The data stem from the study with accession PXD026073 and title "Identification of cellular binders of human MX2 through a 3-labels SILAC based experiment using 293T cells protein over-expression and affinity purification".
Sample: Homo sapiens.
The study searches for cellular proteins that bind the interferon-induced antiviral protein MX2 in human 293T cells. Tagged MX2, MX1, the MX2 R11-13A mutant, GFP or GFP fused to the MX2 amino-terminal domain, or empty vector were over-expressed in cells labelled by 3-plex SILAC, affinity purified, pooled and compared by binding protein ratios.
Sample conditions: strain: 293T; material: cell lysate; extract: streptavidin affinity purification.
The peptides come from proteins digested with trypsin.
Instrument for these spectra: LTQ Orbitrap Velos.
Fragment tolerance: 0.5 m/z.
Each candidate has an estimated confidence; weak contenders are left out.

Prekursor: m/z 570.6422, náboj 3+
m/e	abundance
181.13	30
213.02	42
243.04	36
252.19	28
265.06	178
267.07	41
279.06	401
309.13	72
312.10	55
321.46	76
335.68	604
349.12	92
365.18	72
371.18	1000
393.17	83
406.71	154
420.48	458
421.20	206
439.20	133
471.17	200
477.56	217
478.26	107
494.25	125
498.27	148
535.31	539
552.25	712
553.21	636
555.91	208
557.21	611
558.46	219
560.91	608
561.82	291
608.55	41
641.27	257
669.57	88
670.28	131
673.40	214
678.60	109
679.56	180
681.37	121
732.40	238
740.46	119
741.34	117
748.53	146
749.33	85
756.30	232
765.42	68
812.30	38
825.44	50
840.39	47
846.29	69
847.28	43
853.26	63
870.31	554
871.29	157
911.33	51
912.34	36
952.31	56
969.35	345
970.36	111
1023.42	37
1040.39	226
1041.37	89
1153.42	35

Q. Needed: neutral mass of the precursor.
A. 1708.905 Da = 3 × (m/z − 1.00728).

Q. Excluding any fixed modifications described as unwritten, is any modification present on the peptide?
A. Yes. Modification(s): a heavy SILAC label on R1 and a heavy SILAC label on R15.

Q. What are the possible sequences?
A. R(+6)GEAHLAVNDFELAR(+6) (0.99)

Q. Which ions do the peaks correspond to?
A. b7²⁺ 371.18, b5 557.21, b6²⁺ 335.68, y7 870.31, b10²⁺ 535.31, b8²⁺ 420.48, b5²⁺ 279.06, y8 969.35, y5 641.27, y6 756.30, y9 1040.39, b9²⁺ 477.56, b12²⁺ 673.40, y7 isotope 871.29, b6 670.28, y4 494.25, y12²⁺ 681.37, y8 isotope 970.36, b3 349.12, y9 isotope 1041.37, y3 365.18, b8 840.39, y9-NH3 1023.42, y10 1153.42, y1 181.13, y2 252.19

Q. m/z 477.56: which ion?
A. m/z 477.56 represents b9²⁺, namely the first 9 residues (RGEAHLAVN), charge 2+.